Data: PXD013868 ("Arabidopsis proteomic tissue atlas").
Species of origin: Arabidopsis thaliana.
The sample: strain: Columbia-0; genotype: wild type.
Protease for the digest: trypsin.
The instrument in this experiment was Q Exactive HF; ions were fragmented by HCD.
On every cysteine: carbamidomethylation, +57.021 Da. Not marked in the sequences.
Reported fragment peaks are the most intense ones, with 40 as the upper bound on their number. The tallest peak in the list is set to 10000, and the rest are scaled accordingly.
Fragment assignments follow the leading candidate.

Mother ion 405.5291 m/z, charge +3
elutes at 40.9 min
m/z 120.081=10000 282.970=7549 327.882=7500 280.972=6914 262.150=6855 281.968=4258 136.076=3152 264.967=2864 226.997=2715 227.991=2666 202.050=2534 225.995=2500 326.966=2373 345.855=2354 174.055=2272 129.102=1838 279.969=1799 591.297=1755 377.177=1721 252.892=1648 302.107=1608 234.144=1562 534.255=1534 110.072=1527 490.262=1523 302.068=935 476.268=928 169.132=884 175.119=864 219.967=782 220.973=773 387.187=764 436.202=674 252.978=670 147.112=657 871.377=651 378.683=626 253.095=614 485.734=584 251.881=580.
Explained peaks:
175.119  y1
262.150  y2
377.177  y3
490.262  y4
378.683  y6++
871.377  y7
436.202  y7++
485.734  y8++
534.255  y9++
110.072  imm. H
120.081  imm. F
Potential peptides:
* FPVDHEIN[+0.9840]SR	secure, 99%
Molecular formula: C53H79N15O18 | Calculated mass: 1213.5728 Da | Share of listed intensity explained: 28% | Bond coverage: 8 of 9 | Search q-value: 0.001 | Measured neutral mass: 1213.565 Da